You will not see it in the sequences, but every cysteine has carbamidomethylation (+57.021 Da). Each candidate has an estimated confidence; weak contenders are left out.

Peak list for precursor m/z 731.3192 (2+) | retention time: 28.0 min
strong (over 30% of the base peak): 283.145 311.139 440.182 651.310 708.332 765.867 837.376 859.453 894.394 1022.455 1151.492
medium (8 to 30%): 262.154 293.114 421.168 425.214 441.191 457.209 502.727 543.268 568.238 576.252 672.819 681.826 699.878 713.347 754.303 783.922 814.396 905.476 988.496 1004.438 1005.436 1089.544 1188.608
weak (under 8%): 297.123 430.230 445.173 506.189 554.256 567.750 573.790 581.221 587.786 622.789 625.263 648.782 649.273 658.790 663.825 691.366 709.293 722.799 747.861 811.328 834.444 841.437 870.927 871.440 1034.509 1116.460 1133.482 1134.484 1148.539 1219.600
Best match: no reliable match

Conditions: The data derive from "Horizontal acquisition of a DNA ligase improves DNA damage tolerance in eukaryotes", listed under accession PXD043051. The specimen is from Adineta vaga. Enzymatic digestion was performed using trypsin. Tandem mass spectra were obtained on timsTOF Pro.